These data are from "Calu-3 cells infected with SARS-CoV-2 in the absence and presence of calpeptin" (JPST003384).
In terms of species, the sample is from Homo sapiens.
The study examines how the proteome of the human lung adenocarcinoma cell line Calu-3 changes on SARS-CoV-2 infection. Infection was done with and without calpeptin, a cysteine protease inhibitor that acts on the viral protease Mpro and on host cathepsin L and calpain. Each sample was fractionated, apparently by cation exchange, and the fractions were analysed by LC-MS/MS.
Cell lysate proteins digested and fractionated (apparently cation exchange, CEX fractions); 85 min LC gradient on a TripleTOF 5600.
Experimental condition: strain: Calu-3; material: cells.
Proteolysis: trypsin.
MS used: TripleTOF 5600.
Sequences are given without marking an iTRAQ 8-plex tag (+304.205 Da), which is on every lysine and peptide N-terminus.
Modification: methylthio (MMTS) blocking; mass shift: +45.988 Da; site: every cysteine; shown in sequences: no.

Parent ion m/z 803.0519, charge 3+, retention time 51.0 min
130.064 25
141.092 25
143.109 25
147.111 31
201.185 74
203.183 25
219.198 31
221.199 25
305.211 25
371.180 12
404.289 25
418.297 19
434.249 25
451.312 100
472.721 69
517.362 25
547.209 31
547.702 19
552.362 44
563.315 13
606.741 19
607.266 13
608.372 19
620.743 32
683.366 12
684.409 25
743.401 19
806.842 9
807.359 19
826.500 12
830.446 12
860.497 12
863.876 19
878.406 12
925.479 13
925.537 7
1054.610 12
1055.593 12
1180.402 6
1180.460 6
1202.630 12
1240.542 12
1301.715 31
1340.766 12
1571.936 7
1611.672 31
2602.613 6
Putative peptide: EEEHDCFLEEIMTK
Certainty: 0.98
Elemental formula: C89[13C]14H163N23[15N]2O34S3; Calculated mass: 2406.1367 Da; Source protein: Inosine-5'-monophosphate dehydrogenase 2 (IMPDH2, P12268); Position in protein: 168-181; Organism: Homo sapiens
Ions assigned: y1 = 451.312 | b5++ = 472.721 | y2 = 552.362 | b7++ = 620.743 | b6++ = 547.209 | b10 = 1611.672 | tag ion = 305.211 | b1 = 434.249 | y5 = 925.537